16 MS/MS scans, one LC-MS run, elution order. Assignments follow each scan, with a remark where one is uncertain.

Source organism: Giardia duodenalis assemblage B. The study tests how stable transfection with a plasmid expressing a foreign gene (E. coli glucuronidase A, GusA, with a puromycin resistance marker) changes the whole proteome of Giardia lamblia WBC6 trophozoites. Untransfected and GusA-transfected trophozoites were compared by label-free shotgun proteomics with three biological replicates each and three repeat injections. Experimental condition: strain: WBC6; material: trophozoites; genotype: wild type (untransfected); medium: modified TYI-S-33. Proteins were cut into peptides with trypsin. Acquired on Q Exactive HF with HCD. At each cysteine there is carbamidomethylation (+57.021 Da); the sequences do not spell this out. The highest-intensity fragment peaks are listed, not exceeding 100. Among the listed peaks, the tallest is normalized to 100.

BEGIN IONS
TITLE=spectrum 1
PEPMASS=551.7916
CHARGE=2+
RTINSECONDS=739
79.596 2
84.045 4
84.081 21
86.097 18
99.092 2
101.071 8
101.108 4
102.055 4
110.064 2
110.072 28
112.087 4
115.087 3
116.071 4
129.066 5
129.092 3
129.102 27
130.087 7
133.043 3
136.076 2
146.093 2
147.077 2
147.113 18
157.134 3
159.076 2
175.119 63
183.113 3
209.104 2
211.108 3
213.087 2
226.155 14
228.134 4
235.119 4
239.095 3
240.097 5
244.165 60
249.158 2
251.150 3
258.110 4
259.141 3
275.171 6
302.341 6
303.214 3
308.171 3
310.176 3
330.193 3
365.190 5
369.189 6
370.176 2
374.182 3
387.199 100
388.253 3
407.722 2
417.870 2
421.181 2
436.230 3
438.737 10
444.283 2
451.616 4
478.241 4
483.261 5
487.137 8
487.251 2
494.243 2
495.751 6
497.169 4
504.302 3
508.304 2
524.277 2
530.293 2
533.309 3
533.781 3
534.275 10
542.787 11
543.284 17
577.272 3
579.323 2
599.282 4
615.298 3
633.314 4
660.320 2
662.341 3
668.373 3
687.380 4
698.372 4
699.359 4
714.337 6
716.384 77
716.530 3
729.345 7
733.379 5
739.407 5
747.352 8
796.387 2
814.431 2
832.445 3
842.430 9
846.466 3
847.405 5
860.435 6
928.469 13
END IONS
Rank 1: HPLRPDPDR
Certainty: 45%
Could also be: none found
Peaks accounted for:
86.10 Imm-L/I
110.07 Imm-H
112.09 Imm-R-NH3
175.12 y1+
213.09 int. PD
235.12 b2+
330.19 b3-H2O+
369.19 y3-H2O+
370.18 y3-NH3+
387.20 y3+
483.26 y8++
504.30 b4+
542.79 parent-H2O++
543.28 parent-NH3++
579.32 int. PLRPD
599.28 y5+
698.37 b6-H2O+
699.36 b6-NH3+
716.38 b6+
928.47 b8+
Probably mixed in: LNHASHSIPK/2 at m/z 552.30, with y1+ 147.11, b2+ 228.13, y2+ 244.17, b4+ 436.23, y4+ 444.28, b6+ 660.32, y6+ 668.37, y7+ 739.41, b7+ 747.35, b8+ 860.44

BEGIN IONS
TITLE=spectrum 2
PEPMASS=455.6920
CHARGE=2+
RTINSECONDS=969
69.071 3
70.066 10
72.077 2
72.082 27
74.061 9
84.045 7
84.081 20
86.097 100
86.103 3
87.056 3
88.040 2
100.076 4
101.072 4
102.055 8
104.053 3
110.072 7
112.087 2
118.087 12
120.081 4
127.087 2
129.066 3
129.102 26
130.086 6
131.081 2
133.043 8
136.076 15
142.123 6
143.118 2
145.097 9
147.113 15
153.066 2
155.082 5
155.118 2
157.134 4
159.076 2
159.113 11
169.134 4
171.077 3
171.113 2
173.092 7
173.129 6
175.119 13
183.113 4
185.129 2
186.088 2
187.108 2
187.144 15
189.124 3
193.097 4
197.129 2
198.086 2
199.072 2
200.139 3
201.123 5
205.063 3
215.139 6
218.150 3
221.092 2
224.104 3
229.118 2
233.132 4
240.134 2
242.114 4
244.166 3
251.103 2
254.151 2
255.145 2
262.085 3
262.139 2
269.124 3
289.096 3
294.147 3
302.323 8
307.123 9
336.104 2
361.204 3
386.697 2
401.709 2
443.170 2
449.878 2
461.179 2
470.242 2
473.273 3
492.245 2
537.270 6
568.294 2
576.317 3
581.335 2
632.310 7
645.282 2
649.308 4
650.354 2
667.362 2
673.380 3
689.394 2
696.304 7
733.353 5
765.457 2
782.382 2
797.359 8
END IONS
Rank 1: unidentified

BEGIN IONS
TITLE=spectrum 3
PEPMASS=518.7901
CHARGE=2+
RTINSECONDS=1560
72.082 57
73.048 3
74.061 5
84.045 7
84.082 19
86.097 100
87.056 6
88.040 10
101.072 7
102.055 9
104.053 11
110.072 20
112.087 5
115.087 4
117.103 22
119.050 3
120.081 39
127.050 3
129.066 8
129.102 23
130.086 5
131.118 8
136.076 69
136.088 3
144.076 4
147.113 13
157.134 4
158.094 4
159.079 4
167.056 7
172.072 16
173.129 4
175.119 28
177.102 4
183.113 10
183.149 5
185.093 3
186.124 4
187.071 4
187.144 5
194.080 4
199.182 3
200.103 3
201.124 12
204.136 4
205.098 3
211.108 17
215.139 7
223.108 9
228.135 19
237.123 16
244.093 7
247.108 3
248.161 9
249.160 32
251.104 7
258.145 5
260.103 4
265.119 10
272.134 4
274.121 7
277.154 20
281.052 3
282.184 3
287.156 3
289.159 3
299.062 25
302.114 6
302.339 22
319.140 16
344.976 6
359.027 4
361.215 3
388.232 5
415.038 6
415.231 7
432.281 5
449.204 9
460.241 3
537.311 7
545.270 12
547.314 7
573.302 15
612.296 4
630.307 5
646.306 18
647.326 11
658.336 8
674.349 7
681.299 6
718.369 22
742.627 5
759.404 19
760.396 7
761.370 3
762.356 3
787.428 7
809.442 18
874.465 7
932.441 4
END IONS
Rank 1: VQYVDAITK
Certainty: 60%
Could also be: none found
Peaks accounted for:
72.08 Imm-V
74.06 Imm-T
84.05 Imm-Q-NH3
84.08 Imm-K-NH3
86.10 Imm-L/I
88.04 Imm-D
101.07 Imm-Q
129.10 y1-H2O+
130.09 y1-NH3+
136.08 Imm-Y
147.11 y1+
211.11 b2-NH3+
228.14 b2+
248.16 y2+
432.28 y4+
449.20 int. YVDA
547.31 y5+
809.44 y7+
Probably mixed in: NGFAQMVNR/2 at m/z 518.75, with b2+ 172.07, y1+ 175.12, b3+ 319.14, y3+ 388.23, y5+ 647.33, y6+ 718.37

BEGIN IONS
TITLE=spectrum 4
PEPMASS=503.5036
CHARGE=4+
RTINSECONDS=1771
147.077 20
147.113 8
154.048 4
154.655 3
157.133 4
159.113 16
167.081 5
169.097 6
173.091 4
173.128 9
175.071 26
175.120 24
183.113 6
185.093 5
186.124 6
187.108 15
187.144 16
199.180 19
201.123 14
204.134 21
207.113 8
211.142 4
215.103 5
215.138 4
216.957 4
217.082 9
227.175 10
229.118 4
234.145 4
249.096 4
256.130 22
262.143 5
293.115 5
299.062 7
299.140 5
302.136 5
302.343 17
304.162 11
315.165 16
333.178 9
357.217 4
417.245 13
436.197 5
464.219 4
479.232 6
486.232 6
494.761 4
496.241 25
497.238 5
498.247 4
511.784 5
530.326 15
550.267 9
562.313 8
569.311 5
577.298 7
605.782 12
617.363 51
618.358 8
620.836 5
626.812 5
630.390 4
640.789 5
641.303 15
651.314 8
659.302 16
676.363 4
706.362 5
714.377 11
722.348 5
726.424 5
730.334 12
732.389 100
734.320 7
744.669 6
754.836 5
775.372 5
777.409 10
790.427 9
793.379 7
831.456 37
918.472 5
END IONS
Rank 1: no reliable match

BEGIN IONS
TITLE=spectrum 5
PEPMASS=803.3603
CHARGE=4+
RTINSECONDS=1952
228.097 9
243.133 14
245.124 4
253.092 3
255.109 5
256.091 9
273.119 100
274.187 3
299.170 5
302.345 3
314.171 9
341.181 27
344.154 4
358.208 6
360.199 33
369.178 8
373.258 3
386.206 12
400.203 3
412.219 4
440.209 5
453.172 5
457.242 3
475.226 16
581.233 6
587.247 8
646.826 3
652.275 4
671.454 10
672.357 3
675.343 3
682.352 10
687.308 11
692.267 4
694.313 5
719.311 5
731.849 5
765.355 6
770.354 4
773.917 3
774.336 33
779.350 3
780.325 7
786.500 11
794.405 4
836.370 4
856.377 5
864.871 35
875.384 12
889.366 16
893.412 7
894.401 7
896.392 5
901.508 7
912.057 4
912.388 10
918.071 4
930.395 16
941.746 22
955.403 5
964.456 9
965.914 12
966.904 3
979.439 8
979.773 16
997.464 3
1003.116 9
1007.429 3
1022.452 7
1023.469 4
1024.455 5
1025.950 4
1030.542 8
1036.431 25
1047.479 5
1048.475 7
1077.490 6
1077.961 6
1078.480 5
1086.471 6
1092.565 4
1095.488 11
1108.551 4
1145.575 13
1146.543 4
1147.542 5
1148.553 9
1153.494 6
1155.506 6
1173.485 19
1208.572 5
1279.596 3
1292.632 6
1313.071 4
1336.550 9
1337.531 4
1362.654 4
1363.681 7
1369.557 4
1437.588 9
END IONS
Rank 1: unassigned
Part of the spectrum fits: SNALAQGEEHQLAMPGHTYHFDSPDDQGR/4 at m/z 802.86, with b3+ 273.12, y3+ 360.20, b4+ 386.21, b5+ 457.24, y4+ 475.23, y6+ 687.31, y7+ 774.34, y8+ 889.37, y9+ 1036.43, y10+ 1173.49, y11+ 1336.55

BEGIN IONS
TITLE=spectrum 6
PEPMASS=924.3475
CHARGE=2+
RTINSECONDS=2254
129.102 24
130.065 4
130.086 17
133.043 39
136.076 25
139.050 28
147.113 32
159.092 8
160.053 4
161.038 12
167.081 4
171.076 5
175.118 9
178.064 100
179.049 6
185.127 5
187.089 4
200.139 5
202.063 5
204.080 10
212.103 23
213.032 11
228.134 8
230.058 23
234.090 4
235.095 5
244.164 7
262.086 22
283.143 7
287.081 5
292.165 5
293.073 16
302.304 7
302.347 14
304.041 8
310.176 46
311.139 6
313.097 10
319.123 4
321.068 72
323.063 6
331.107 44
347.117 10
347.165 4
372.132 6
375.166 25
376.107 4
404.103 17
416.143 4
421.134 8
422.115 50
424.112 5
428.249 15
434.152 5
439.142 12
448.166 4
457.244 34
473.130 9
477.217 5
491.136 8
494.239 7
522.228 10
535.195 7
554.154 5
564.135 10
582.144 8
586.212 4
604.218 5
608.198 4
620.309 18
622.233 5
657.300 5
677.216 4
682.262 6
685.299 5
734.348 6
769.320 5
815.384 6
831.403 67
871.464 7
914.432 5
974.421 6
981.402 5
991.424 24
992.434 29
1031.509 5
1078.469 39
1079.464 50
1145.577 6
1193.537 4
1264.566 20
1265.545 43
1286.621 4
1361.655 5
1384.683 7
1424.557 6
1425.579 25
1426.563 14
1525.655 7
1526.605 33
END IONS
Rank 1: unassigned
Part of the spectrum fits: CCTCWSCPNYFYK/2 at m/z 923.35, with y1+ 147.11, y2+ 310.18, b2+ 321.07, b3+ 422.12, y3+ 457.24, b4+ 582.14, y4+ 620.31, y5+ 734.35, y6+ 831.40, y8+ 1078.47

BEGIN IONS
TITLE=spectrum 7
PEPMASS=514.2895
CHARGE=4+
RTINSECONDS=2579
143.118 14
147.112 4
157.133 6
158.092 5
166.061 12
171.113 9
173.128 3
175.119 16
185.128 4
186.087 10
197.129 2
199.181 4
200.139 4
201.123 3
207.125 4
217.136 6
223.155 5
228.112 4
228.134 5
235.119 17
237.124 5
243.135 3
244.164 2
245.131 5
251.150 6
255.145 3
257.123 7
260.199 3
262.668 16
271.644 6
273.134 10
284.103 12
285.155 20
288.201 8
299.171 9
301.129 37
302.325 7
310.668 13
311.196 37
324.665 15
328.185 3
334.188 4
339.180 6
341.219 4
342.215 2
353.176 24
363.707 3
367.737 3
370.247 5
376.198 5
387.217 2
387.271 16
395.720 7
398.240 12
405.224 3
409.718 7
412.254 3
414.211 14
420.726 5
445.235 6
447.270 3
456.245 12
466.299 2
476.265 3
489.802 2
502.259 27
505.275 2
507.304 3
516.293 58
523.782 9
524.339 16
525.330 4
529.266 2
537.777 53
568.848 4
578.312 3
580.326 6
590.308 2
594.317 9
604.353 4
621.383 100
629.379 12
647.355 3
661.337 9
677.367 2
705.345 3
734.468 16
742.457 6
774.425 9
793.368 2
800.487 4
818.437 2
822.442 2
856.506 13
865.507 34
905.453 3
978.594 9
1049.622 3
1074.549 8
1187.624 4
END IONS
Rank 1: unknown

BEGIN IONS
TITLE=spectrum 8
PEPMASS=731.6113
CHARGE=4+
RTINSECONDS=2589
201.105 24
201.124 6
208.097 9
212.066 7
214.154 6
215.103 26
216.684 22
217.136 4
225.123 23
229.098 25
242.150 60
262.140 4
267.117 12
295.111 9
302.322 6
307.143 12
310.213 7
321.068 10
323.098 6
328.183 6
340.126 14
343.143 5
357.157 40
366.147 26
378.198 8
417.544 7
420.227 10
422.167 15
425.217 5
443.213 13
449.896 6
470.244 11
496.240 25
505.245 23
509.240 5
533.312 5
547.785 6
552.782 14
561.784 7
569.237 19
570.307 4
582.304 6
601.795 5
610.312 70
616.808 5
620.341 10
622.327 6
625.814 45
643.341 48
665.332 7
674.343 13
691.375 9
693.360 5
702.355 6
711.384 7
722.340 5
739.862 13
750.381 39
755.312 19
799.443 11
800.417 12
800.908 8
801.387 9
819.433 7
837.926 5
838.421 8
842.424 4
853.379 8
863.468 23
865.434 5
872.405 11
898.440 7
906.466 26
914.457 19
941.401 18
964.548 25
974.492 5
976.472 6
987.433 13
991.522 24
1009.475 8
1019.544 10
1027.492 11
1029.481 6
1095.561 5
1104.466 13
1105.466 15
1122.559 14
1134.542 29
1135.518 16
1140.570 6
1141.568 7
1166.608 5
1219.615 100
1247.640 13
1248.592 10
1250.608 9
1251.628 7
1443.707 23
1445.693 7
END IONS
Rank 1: RAGHNLSEGSVQPM[Oxidation]PVLFDNDPELER
Certainty: 50%
Could also be: none found
Peaks accounted for:
496.24 b10-H2O++
505.25 b10++
643.34 y5+
865.43 b8+
872.41 y7+
987.43 y8+
1009.48 b10+
1443.71 y12+
Probably mixed in: DVLDLSQASIICK/2 at m/z 731.38, with b2+ 215.10, y2+ 307.14, b3+ 328.18, y3+ 420.23, b4+ 443.21, y4+ 533.31, y5+ 620.34, y6+ 691.38, y7+ 819.43, b8+ 842.42, y8+ 906.47

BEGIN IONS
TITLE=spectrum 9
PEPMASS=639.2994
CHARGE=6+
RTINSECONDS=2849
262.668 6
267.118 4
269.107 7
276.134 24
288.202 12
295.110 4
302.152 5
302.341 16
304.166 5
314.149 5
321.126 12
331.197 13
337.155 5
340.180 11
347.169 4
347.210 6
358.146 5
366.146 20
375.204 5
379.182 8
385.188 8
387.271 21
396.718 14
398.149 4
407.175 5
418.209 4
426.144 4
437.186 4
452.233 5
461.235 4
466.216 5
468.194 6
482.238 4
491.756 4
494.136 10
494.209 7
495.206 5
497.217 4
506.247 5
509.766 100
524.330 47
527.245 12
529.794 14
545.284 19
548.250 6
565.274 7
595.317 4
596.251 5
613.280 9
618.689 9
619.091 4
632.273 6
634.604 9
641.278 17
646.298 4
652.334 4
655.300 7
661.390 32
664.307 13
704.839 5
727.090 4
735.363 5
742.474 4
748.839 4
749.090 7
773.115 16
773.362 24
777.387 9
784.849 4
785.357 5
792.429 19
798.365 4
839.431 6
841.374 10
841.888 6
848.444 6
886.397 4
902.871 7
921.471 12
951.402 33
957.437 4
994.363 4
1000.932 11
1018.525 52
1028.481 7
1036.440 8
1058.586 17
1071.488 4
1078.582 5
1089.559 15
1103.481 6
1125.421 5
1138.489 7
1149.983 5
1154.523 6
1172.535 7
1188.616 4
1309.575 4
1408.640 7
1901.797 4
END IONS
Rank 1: unassigned

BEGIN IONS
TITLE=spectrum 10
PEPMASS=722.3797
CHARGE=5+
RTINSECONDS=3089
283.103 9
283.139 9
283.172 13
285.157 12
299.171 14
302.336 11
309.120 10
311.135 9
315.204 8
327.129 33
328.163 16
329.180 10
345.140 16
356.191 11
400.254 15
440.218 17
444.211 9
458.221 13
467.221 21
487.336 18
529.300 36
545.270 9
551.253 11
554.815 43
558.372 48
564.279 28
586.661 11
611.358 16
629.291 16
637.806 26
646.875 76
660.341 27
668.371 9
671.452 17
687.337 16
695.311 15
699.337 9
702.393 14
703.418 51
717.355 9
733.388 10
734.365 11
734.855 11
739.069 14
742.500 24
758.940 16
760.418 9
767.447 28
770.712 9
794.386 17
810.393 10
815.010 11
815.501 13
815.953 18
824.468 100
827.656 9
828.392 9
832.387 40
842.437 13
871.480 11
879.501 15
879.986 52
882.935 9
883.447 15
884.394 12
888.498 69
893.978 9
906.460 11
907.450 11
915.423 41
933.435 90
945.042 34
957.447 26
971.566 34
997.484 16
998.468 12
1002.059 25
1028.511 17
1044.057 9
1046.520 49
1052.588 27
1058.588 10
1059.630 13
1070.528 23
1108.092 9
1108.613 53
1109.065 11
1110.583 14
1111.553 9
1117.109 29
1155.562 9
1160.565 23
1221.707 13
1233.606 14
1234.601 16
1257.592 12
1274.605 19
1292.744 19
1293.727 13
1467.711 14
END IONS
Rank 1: KSLAEMGDTLDNVETNLQNQIAIHNDAIAALRK isolated at M+1
Certainty: 90%
Could also be: none found
Peaks accounted for:
327.13 int. ETN-H2O
329.18 int. TNL
345.14 int. ETN
356.19 int. NLQ
400.25 b4+
444.21 int. TLDN
458.22 b9-H2O++
467.22 b9++
487.34 y4+
529.30 b5+
554.82 y10++
558.37 y5+
611.36 y11++
629.29 b12-H2O++
646.88 y12++
660.34 b6+
668.37 y18+++
671.45 y6+
703.42 y13++
717.36 b7+
742.50 y7+
758.94 y14-NH3++
767.45 y14++
815.95 y15-NH3++
824.47 y15++
832.39 b8+
879.50 y16-H2O++
879.99 y16-NH3++
888.50 y16++
915.42 b9-H2O+
933.44 b9+
945.04 y17++
971.57 y9+
1002.06 y18++
1028.51 b10-H2O+
1046.52 b10+
1052.59 y19++
1108.09 y20-H2O++
1108.61 y10+
1117.11 y20++
1221.71 y11+
1257.59 b12-H2O+
1292.74 y12+

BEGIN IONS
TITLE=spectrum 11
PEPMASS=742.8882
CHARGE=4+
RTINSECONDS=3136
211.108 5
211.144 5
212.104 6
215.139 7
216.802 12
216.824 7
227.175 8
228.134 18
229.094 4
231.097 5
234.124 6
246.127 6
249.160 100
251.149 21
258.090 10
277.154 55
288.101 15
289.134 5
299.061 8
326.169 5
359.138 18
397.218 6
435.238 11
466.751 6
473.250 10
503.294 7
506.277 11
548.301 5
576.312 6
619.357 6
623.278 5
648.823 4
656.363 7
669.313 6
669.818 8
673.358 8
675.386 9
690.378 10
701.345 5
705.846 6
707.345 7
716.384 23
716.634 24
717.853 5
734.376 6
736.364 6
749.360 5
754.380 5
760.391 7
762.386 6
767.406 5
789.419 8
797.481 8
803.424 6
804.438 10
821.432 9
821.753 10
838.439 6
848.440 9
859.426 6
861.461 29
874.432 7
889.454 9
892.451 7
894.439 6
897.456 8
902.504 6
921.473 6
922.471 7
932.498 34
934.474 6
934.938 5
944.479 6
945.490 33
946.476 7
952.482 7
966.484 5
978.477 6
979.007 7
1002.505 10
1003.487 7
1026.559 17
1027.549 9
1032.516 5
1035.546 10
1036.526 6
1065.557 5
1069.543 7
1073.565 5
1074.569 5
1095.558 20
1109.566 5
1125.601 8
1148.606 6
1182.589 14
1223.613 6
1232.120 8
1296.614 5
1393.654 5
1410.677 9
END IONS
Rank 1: IAGYETTIELLRSQNTSLASELSDTQK
Certainty: 60%
Could also be: none found
Peaks accounted for:
246.13 y4++
673.36 y6-H2O+
874.43 y16-NH3++
952.48 y26+++
978.48 b9+
1073.57 b10-H2O+
1074.57 b10-H2O+ isotope

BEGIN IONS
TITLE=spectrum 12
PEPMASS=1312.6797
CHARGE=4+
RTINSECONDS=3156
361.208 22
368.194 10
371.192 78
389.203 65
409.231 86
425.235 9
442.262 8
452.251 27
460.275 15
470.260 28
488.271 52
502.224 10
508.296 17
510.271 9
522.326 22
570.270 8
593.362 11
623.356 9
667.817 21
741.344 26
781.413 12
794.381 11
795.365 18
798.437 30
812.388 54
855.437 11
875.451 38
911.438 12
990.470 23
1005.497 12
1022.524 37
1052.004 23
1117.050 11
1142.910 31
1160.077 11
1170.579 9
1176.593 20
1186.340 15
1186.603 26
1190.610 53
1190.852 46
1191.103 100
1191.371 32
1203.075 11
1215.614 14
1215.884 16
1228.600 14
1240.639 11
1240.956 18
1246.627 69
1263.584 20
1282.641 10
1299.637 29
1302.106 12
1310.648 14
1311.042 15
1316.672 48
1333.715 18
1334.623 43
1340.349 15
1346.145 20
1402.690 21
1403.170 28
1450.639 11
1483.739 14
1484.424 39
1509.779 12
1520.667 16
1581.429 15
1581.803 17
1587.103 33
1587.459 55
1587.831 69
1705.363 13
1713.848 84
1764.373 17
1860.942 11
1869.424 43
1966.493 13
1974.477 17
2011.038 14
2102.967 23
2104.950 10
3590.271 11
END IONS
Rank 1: no confident match

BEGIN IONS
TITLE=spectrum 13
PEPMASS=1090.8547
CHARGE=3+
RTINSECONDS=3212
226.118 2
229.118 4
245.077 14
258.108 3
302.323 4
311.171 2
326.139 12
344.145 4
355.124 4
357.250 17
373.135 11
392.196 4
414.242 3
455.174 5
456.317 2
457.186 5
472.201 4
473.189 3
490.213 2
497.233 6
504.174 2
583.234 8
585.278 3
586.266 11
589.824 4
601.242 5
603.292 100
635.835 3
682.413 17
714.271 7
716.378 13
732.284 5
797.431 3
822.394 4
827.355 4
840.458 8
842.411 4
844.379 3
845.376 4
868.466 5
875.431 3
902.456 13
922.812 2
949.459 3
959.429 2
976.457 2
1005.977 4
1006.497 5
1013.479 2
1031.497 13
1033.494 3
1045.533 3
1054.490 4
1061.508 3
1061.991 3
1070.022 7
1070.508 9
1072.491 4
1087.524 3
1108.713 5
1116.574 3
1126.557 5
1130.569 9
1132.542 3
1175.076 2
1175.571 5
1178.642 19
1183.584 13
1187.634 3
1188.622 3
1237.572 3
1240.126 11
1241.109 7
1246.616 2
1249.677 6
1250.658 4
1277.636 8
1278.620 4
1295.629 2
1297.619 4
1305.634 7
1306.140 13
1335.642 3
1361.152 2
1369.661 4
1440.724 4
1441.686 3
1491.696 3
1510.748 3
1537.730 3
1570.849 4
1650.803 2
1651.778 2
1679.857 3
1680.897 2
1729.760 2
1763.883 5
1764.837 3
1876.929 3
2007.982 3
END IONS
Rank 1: no confident match
Part of the spectrum fits: EILKDEFGLAATAVGDEGGFAPNVADPEVPLK/3 at m/z 1090.56, with y3+ 357.25, y4+ 456.32, y6+ 682.41, y11+ 1178.64, b11+ 1187.63, y12+ 1249.68

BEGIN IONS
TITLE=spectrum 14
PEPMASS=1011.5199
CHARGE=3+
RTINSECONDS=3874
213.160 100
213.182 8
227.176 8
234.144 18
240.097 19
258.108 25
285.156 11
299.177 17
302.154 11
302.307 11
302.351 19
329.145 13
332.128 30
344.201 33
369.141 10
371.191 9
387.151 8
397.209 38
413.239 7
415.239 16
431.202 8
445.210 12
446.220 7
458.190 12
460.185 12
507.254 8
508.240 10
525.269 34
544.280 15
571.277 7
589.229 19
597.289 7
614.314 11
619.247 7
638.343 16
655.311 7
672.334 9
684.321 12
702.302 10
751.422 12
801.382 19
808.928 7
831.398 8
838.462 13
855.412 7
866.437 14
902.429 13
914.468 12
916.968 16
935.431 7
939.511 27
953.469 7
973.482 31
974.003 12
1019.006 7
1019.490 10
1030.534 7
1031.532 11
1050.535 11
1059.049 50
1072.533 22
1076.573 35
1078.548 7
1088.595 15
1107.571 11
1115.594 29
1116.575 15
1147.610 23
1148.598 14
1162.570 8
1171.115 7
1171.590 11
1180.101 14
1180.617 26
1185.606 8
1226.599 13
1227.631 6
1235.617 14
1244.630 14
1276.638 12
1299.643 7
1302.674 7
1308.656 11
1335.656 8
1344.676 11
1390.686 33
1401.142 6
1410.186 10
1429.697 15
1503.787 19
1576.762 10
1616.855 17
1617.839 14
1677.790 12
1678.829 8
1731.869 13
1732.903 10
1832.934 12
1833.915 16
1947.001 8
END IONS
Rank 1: unidentified

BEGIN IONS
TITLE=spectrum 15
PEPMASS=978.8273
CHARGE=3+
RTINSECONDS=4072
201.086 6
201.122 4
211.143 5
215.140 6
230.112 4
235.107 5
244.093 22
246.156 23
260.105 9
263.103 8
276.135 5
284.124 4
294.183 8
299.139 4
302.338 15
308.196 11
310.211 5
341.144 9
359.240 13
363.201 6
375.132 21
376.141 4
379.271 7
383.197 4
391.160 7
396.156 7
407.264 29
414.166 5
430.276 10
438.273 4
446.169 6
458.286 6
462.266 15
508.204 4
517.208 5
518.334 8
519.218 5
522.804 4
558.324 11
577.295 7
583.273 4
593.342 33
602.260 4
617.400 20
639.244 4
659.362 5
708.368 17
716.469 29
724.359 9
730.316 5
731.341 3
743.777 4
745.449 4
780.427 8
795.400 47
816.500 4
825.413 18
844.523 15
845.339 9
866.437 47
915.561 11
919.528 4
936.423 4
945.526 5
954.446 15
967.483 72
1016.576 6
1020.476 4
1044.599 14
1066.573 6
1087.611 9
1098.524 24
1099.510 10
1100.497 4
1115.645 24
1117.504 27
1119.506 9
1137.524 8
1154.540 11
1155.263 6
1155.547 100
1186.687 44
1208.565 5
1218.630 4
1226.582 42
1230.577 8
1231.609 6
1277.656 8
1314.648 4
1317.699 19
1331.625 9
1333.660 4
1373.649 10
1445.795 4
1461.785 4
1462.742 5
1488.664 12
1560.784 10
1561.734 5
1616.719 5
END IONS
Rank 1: no reliable match
Part of the spectrum fits: YSYYGWELGPADVVTLYETFDVSTR/3 at m/z 977.80, with y3+ 363.20, b3+ 414.17, y4+ 462.27, y5+ 577.30, y6+ 724.36, y7+ 825.41

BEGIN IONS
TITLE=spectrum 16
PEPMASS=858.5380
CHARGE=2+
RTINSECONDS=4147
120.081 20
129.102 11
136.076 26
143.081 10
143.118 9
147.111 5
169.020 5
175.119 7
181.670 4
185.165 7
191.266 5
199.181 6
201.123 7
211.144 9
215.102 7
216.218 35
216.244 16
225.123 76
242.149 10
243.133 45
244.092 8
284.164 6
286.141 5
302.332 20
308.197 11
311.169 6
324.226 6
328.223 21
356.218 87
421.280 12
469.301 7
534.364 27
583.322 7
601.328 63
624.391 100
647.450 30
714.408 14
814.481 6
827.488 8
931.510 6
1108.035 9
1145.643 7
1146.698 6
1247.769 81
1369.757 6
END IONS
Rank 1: [Acetyl]-TVLLPPLILIPGVGGSK
Certainty: 45%
Could also be: [Acetyl]-TVLLPPIILIPGVGGSK - 45%
Peaks accounted for (top candidate):
129.10 y1-H2O+
147.11 y1+
211.14 int. LP
225.12 b2-H2O+
243.13 b2+
308.20 int. LPP
311.17 int. PGVG
324.23 int. LLP
328.22 a3+
356.22 b3+
421.28 int. LLPP
469.30 b4+
534.36 int. PPLIL
583.32 y7-H2O+
601.33 y7+
624.39 y13++
647.45 int. PPLILI
714.41 y8+
827.49 y9+
1247.77 y13+